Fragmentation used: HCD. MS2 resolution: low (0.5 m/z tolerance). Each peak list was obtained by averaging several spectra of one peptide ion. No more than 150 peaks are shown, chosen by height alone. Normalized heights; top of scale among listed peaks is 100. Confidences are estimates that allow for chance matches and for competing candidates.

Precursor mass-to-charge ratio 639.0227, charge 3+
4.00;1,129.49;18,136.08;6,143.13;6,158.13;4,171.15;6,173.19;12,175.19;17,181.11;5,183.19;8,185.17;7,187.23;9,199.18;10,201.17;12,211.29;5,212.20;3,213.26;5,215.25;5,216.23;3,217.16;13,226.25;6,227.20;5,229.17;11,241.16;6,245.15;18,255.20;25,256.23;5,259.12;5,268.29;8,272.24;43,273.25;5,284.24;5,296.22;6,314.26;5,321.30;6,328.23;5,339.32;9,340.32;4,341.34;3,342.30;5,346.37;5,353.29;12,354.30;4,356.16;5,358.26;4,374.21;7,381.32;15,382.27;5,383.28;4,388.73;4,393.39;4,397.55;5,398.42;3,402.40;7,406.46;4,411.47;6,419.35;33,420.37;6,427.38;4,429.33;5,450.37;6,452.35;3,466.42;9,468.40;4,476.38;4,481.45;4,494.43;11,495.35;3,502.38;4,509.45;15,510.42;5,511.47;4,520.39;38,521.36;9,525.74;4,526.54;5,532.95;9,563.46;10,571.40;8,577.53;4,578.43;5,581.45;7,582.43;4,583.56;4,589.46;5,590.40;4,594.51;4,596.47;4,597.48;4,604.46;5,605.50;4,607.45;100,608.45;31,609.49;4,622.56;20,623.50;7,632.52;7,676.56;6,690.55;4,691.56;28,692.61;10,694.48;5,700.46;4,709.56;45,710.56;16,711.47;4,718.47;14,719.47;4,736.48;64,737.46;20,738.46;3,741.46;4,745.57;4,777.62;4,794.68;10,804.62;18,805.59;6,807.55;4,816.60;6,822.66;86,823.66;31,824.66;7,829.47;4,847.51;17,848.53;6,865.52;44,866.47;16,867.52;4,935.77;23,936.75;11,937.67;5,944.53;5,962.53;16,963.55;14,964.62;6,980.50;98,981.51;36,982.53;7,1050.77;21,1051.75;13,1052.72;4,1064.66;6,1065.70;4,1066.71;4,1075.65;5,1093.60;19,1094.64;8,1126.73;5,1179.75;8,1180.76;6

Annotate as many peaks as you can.
- 175.19: y1 +R
- 272.24: y2 +P
- 419.35: y3 +F
- 520.39: y4 +T
- 607.45: y5 +S
- 736.48: y6 +E
- 865.52: y7 +E
- 980.50: y8 +D
- 1093.60: y9 +L
- 226.25: b2 +KP
- 339.32: b3 +L
- 509.45: b5 +GL
- 622.56: b6 +L
- 709.56: b7 +S
- 935.77: b9 +LL
- 1050.77: b10 +D
- 1179.75: b11 +E
- 502.38: y4-H2O
- 589.46: y5-H2O
- 718.47: y6-H2O
- 847.51: y7-H2O
- 962.53: y8-H2O
- 321.30: b3-H2O
- 691.56: b7-H2O
- 804.62: b8-H2O
- 255.20: y2-NH3 or b5++
- 822.66: b8 or b15++
- 420.37: y3 M+1
- 510.42: b5 M+1
- 521.36: y4 M+1
- 608.45: y5 M+1
- 623.50: b6 M+1
- 692.61: b7-H2O M+1
- 710.56: b7 M+1
- 737.46: y6 M+1
- 866.47: y7 M+1
- 936.75: b9 M+1
- 981.51: y8 M+1
- 1051.75: b10 M+1
- 1094.64: y9 M+1
- 1180.76: b11 M+1

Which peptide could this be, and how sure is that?
  KPLGLLSLLDEESTFPR (0.99)

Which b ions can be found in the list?
b2, b3, b5, b6, b7, b9, b10 and b11.

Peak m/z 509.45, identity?
The peak at m/z 509.45 is assigned to b5, which represents the first 5 residues (KPLGL), charge 1+.